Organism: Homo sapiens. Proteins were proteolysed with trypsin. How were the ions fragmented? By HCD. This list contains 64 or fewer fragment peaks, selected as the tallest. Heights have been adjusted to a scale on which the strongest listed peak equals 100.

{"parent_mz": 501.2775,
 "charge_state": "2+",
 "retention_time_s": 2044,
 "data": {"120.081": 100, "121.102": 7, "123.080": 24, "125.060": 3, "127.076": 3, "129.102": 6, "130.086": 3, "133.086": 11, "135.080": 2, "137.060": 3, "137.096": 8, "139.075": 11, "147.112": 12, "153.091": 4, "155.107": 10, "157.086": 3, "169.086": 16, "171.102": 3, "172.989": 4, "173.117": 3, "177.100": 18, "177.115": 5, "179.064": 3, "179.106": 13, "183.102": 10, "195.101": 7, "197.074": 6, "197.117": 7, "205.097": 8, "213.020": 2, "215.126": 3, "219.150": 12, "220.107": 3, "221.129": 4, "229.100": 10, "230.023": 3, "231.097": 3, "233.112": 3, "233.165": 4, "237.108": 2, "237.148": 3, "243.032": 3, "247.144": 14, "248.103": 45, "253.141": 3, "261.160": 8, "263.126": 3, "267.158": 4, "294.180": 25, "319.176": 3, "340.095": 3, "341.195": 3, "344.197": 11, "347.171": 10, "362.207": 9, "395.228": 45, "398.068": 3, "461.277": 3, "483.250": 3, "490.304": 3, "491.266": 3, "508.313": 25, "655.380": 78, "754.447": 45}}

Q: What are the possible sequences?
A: [Carbamyl]-GFVFITFK (near certain)

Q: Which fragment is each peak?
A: 147.11 = y1; 294.18 = y2; 395.23 = y3; 508.31 = y4; 655.38 = y5; 754.45 = y6; 248.10 = b2; 347.17 = b3; 129.10 = y1-H2O; 130.09 = y1-NH3; 490.30 = y4-H2O; 220.11 = a2; 319.18 = a3; 219.15 = internal-FV-CO; 233.17 = internal-FI-CO; 247.14 = internal-FV; 261.16 = internal-FI; 344.20 = internal-FIT-H2O; 362.21 = internal-FIT; 461.28 = internal-VFIT; 120.08 = Imm-F

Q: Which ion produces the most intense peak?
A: Peak at m/z 120.081, assigned Imm-F: the immonium ion of phenylalanine.

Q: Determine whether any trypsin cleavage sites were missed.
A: Zero missed sites.